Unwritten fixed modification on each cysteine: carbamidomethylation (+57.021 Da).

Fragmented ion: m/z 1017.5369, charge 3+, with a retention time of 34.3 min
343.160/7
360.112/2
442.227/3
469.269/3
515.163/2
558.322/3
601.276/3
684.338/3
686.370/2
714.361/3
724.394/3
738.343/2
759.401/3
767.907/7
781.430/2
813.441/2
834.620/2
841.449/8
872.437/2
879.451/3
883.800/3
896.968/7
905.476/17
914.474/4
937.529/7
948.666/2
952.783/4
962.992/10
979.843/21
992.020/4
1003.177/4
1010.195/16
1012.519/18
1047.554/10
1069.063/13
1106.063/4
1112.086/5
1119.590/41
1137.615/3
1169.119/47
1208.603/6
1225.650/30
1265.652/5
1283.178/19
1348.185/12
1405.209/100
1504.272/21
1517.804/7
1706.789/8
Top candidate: IKDEDIVTLVDQFPGQSIDFFGALRAR [90%]
Modifications: none; Chemical formula: C138H216N36O42; Mass error: +0.5 ppm; Share of listed intensity explained: 74%; Backbone bonds with an ion: 13 of 26; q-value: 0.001; Precursor neutral mass: 3049.589 Da; Order taken from the database: D3-E4, P14-D19, F20-R27
Matched peaks: 1405.209 y25²⁺ | 1169.119 y21²⁺ | 1119.590 y20²⁺ | 1225.650 y22²⁺ | 979.843 y26³⁺ | 1283.178 y23²⁺ | 1012.519 y18²⁺ | 905.476 y16²⁺ | 1069.063 y19²⁺ | 962.992 y17²⁺ | 841.449 y15²⁺ | 767.907 y14²⁺ | 937.529 y8 | 1517.804 y14-NH3 | 896.968 y16-NH3²⁺ | 343.160 internal-VDQ | 914.474 b8 | 601.276 b5 | 469.269 y8²⁺ | 714.361 b6 | 759.401 y14-NH3²⁺ | 813.441 b7 | 686.370 a6

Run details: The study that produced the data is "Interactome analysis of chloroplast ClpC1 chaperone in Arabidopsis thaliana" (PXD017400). Organism: Arabidopsis thaliana. Conditions of this sample: material: rosette leaf, StrepTactin affinity eluate. Proteins were proteolysed with trypsin. The experiment used Q Exactive as its mass spectrometer.